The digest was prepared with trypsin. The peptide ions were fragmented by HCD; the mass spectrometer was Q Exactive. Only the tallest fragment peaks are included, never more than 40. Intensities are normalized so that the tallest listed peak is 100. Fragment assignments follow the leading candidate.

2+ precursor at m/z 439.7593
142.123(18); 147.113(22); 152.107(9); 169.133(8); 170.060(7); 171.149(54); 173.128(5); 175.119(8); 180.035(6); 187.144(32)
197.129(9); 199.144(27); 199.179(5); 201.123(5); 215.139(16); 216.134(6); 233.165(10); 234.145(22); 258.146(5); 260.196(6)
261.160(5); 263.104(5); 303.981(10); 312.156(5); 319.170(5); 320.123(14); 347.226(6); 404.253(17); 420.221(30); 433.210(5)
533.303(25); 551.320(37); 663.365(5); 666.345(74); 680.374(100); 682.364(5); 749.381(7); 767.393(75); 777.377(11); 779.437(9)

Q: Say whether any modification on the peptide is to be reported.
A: None to report.

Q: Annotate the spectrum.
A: 680.374 y(6)+; 171.149 a(2)+; 420.221 y(4)+; 199.144 b(2)+; 533.303 y(5)+; 779.437 y(7)+; 175.119 y(1)+; 319.170 y(3)+

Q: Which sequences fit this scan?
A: VVFLTGSR
Certainty: 99%

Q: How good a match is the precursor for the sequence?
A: Theoretical m/z 439.7584; mass error +2.2 ppm.

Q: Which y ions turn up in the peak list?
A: y1, y3, y4, y5, y6 and y7.